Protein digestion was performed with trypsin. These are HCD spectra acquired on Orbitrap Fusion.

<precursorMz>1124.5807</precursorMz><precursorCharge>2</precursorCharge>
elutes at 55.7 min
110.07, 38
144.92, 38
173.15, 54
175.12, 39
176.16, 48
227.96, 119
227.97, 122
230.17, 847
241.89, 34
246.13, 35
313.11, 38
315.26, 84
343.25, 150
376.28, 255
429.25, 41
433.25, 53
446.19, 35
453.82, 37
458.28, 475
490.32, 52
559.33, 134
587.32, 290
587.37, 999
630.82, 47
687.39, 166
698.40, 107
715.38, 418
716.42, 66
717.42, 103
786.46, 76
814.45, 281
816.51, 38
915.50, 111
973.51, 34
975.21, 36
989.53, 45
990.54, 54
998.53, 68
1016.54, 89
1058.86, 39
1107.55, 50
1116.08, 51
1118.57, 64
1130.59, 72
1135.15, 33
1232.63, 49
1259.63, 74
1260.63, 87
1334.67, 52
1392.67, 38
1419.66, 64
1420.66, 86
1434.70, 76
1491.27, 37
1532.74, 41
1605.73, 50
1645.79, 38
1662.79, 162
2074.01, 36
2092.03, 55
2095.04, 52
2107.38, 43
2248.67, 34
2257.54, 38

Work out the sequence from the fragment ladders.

With m/z 1124.5807 and charge 2+, the precursor has a neutral mass of 2247.147 Da.

y fragments, read from the C-terminus, starting with one water and one proton (19.018):
y1 376.28: +357.26 = K(+229.16)
y2 490.32: +114.04 = N
y3 587.37: +97.05 = P
y? 989.53: +402.16 = a stretch that the mass alone does not identify
y? 1118.57: +129.04 = E
y? 1232.63: +114.06 = N
What remains between the final y ion and the whole peptide (MH+)? 1015.52 = a stretch that the mass alone does not identify

b series from the N-terminal end, starting value H+ (1.007):
b1 343.25: +342.24 = L/I with the terminal +229.16
b2 458.28: +115.03 = D
b3 587.32: +129.04 = E
b4 715.38: +128.06 = Q
b5 814.45: +99.07 = V
b6 915.50: +101.05 = T
b7 1016.54: +101.04 = T
b8 1130.59: +114.05 = N
b9 1259.63: +129.04 = E
b10 1419.66: +160.03 = C(+57.02)
b11 1532.74: +113.08 = L/I

The complement of y 587.37 lies 129.05 from b 1532.74: E

The spectrum is assigned to (tmt)-LDEQVTTNEC(cam)IEPNK(tmt), calculated mass 2247.146 Da. The mass differences alone cannot distinguish L from I.

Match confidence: 99%
Interpreted peaks: y1 (376.28); y2 (490.32); y3 (587.37); y6 (989.53); y7 (1118.57); y8 (1232.63); y10 (1434.70); b1 (343.25); b2 (458.28); b3 (587.32); b4 (715.38); b5 (814.45); b6 (915.50); b7 (1016.54); b8 (1130.59); b9 (1259.63); b10 (1419.66); b11 (1532.74); y4-H2O (698.40); b7-H2O (998.53); a1 (315.26); a3 (559.33); a4 (687.39); a5 (786.46); prec-NH3++ (1116.08); internal TTNE (446.19); cleaved tag (230.17); y6 iso1 (990.54); b9 iso1 (1260.63); b10 iso1 (1420.66)